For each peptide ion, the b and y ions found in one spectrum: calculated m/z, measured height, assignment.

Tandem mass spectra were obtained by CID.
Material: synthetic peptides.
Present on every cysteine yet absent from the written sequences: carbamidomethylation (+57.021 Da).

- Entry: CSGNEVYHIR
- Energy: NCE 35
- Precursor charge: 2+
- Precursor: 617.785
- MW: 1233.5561
# Mass|RA|Ion
175.119|40|y1
248.070|70|b2
288.203|150|y2
305.091|40|b3
344.200|20|y5 2+
419.134|80|b4
425.262|549|y3
465.743|40|y7 2+
474.187|20|b8 2+
494.254|290|y8 2+
530.729|240|b9 2+
537.770|110|y9 2+
548.177|130|b5
588.325|999|y4
647.245|90|b6
687.394|450|y5
810.309|70|b7
816.436|250|y6
930.479|170|y7
947.368|180|b8
987.501|350|y8
1060.452|240|b9
1074.533|50|y9

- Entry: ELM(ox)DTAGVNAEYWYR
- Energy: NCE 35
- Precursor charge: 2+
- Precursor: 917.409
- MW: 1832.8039
# Mass|RA|Ion
338.182|80|y2
390.169|10|b3
505.196|20|b4
524.262|240|y3
606.244|40|b5
677.281|90|b6
687.325|330|y4
734.303|50|b7
796.346|120|y13 2+
816.367|230|y5
833.371|240|b8
852.888|10|y14 2+
887.405|210|y6
947.414|30|b9
1001.448|999|y7
1018.451|50|b10
1100.516|140|y8
1147.494|80|b11
1157.537|719|y9
1228.575|290|y10
1310.557|80|b12
1329.622|70|y11
1444.649|80|y12
1496.636|50|b13
1659.700|30|b14

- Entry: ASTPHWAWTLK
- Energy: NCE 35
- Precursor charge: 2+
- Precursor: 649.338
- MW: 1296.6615
# Mass|RA|Ion
260.197|50|y2
357.177|10|b4
361.245|60|y3
402.724|20|y6 2+
469.219|20|b8 2+
471.253|290|y7 2+
494.236|40|b5
519.743|999|b9 2+
547.324|80|y4
570.303|130|y9 2+
576.285|30|b10 2+
613.819|80|y10 2+
618.361|210|y5
680.315|30|b6
751.352|50|b7
804.440|300|y6
937.432|40|b8
941.499|80|y7
1038.552|300|y8
1139.600|10|y9
1151.563|70|b10

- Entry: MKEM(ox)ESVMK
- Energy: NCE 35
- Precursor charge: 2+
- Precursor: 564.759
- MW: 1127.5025
# Mass|RA|Ion
260.143|195|b2
278.153|117|y2
377.222|26|y3
389.185|143|b3
464.254|195|y4
499.238|441|y8 2+
536.221|39|b4
593.296|91|y5
665.263|104|b5
740.332|221|y6
752.295|26|b6
851.364|311|b7
869.374|999|y7
982.404|246|b8
997.469|104|y8

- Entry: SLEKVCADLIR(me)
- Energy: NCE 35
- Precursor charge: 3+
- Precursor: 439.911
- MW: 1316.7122
# Mass|RA|Ion
201.123|100|b2
302.219|30|y2
359.184|10|b6 2+
381.202|10|y6 2+
394.702|20|b7 2+
415.303|30|y3
430.737|40|y7 2+
494.784|50|y8 2+
530.330|30|y4
559.305|999|y9 2+
601.367|20|y5
615.847|20|y10 2+

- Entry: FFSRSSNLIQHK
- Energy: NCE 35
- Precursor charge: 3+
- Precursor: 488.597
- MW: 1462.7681
# Mass|RA|Ion
147.113|10|y1
263.161|30|y4 2+
284.172|30|y2
295.144|70|b2
319.703|30|y5 2+
376.724|30|y6 2+
382.176|10|b3
412.230|90|y3
413.696|30|b7 2+
463.756|30|y8 2+
470.238|240|b8 2+
525.314|210|y4
526.780|30|b9 2+
541.807|20|y9 2+
585.323|999|y10 2+
590.809|20|b10 2+
625.309|20|b5
638.398|60|y5
659.339|440|b11 2+
712.341|20|b6
826.384|50|b7
939.468|50|b8

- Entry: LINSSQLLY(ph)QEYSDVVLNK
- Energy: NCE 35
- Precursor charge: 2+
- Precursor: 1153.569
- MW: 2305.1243
# Mass|RA|Ion
341.218|10|b3
374.240|250|y3
428.250|20|b4
473.308|260|y4
572.377|100|y5
597.804|20|y10 2+
643.341|110|b6
687.404|130|y6
756.425|170|b7
774.436|350|y7
775.861|120|y12 2+
832.403|20|y13 2+
869.509|200|b8
896.432|40|y14 2+
937.499|440|y8
939.948|30|y15 2+
983.464|60|y16 2+
1040.485|190|y17 2+
1066.542|270|y9
1097.027|50|y18 2+
1112.539|280|b9
1194.600|500|y10
1240.597|120|b10
1369.640|250|b11
1437.630|999|y11
1532.703|200|b12
1550.714|509|y12
1619.735|50|b13
1663.798|420|y13
1734.762|80|b14
1791.856|20|y14
1833.831|200|b15
1878.888|70|y15
1932.899|360|b16
1965.921|40|y16

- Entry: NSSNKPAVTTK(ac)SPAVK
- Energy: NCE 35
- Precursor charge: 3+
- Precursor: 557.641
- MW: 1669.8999
# Mass|RA|Ion
202.082|90|b2
246.181|20|y2
251.155|10|y5 2+
289.114|20|b3
317.218|70|y3
336.208|40|y6 2+
350.175|20|b7 2+
386.732|270|y7 2+
399.709|170|b8 2+
403.157|30|b4
414.271|190|y4
437.256|779|y8 2+
450.233|210|b9 2+
486.790|80|y9 2+
501.303|999|y5
522.308|50|y10 2+
531.252|120|b5
570.835|50|y11 2+
585.809|270|b11 2+
628.305|20|b6
629.325|190|b12 2+
634.882|40|y12 2+
671.409|519|y6
677.852|20|b13 2+
691.904|250|y13 2+
699.342|110|b7
713.370|90|b14 2+
735.420|829|y14 2+
762.904|789|b15 2+
772.456|400|y7
778.936|90|y15 2+
798.410|470|b8
873.504|340|y8
899.458|100|b9
1000.506|30|b10